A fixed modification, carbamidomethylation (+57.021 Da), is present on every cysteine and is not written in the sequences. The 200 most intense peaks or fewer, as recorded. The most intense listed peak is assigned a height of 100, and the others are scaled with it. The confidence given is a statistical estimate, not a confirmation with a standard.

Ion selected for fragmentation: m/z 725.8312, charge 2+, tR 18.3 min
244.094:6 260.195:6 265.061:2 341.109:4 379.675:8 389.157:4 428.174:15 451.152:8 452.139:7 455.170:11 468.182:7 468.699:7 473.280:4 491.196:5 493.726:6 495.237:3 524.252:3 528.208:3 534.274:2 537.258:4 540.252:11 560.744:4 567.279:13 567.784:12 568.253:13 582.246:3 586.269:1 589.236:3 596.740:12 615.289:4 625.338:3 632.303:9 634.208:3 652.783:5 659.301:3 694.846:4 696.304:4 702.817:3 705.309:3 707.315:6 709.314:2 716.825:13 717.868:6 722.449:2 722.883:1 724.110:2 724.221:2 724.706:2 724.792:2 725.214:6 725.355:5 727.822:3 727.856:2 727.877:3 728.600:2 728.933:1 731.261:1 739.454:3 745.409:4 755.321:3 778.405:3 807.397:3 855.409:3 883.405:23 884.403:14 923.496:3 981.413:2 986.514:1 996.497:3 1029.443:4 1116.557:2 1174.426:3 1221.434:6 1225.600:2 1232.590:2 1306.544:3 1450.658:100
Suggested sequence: MGEHLHNCPDLK (0.99)
Chemical formula: C60H95N19O19S2 | Calculated mass: 1449.6493 Da | Precursor error: -1.0 ppm | Bonds covered: 7 of 11 | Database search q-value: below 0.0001 | Protein: 3-methylmercaptopropionyl-CoA ligase (CCNA_01382, A0A0H3C6D9) | Protein positions: 160-171 | Neutral mass: 1449.648 Da | Residues the ladder does not order: M1-E3, C8-D10
Labelled peaks: 260.20 = y(2), 455.17 = b(4), 567.28 = y(9)++, 567.78 = y(9)++ isotope, 568.25 = b(5), 615.29 = y(5)-NH3, 632.30 = y(5), 652.78 = b(11)++, 705.31 = b(6), 716.83 = parent-H2O++, 883.41 = y(7), 884.40 = y(7) isotope, 996.50 = y(8), 1174.43 = b(10)-NH3, 1450.66 = parent

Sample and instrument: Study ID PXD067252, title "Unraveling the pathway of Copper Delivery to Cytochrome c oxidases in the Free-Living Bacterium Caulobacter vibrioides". Sample from Caulobacter vibrioides NA1000. Experimental condition: strain: NA1000; material: whole cells. Digestion enzyme: trypsin. MS used: timsTOF Pro.